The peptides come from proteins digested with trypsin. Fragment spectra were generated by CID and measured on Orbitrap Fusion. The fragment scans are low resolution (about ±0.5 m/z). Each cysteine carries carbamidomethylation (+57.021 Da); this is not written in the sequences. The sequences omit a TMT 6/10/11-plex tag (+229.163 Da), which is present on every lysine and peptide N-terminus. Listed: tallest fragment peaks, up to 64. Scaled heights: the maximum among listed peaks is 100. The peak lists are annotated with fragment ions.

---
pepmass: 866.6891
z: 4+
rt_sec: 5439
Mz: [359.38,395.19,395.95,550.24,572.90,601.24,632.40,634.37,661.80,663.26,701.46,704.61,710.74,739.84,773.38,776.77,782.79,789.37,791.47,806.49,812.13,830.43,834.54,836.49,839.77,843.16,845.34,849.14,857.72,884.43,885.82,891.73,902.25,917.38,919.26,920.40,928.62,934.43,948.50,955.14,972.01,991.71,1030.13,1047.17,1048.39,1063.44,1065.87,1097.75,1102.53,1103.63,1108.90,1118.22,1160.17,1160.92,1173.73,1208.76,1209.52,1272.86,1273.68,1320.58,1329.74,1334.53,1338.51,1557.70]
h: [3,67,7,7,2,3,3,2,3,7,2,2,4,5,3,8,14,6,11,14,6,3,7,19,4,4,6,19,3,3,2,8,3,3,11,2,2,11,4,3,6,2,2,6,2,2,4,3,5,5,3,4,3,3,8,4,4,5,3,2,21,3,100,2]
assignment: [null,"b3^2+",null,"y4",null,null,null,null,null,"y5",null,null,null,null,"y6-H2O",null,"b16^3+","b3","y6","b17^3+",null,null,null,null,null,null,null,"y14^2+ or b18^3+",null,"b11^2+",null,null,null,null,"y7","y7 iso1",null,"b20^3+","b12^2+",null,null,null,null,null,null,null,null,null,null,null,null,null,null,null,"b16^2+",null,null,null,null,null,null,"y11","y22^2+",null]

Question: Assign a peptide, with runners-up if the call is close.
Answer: KSDPEELREPQQSFSEAQQQLCNTR - confident

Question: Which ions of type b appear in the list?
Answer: b3, b11, b12, b16, b17 and b20.

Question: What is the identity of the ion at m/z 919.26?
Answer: What appears at m/z 919.26 is y7, namely the last 7 residues (QQLCNTR), charge 1+.